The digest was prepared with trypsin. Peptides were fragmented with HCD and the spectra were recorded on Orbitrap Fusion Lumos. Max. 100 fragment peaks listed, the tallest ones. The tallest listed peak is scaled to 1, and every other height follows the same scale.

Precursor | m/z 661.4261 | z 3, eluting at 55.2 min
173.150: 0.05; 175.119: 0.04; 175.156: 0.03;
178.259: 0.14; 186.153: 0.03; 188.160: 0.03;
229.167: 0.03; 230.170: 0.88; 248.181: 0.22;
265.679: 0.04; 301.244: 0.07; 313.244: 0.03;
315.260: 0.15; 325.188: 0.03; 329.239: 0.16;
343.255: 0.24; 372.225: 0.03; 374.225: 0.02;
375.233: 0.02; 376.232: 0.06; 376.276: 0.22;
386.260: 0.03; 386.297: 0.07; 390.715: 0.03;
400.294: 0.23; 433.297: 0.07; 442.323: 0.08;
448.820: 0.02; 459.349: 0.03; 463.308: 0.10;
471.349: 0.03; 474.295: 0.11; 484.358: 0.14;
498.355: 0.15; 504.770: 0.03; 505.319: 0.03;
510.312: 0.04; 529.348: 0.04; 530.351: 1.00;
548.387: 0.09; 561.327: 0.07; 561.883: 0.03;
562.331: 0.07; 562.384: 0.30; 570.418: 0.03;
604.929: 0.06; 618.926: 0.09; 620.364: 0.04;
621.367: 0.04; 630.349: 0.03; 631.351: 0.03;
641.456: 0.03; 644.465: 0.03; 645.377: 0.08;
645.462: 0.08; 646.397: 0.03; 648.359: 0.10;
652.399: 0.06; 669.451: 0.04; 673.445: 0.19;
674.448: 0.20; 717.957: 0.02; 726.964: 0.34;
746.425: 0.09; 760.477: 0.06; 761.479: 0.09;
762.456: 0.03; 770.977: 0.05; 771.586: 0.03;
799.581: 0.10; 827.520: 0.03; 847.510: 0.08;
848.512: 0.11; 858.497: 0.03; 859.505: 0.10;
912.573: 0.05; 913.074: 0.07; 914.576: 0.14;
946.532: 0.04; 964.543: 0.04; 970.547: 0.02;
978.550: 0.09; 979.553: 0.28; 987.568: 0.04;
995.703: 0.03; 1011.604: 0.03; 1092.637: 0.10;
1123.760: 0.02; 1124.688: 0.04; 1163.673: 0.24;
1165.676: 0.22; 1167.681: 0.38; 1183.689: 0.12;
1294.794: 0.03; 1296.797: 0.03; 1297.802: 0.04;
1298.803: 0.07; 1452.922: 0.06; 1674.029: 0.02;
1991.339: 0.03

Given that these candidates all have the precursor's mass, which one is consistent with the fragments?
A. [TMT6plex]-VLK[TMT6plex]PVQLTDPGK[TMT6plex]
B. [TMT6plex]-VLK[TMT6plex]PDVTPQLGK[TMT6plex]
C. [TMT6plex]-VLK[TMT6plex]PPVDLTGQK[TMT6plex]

A, peptide [TMT6plex]-VLK[TMT6plex]PVQLTDPGK[TMT6plex].

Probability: 99%
Labelled peaks: 230.170 (intact tag) | 265.679 (y3++) | 301.244 (a1) | 325.188 (PVQ internal) | 329.239 (b1) | 376.276 (y1) | 400.294 (b3++) | 433.297 (y2) | 442.323 (b2) | 448.820 (b4++) | 498.355 (b5++) | 530.351 (y3) | 562.384 (b6++) | 618.926 (b7++) | 645.377 (y4) | 669.451 (b8++) | 717.957 (b9-H2O++) | 726.964 (b9++) | 746.425 (y5) | 762.456 (y10-NH3++) | 770.977 (y10++) | 771.586 (a3) | 799.581 (b3) | 827.520 (y11++) | 859.505 (y6) | 970.547 (y7-NH3) | 987.568 (y7) | 995.703 (b5) | 1123.760 (b6) | 1165.676 (y9-H2O) | 1183.689 (y9) | 1452.922 (b9)
Probably mixed in: [TMT6plex]-IMSSPLSK[TMT6plex], charge 2, m/z 660.90; its peaks: 463.308 (y2) | 474.295 (b2) | 561.327 (b3) | 648.359 (b4) | 673.445 (y4) | 760.477 (y5) | 847.510 (y6) | 858.497 (b6) | 978.550 (y7)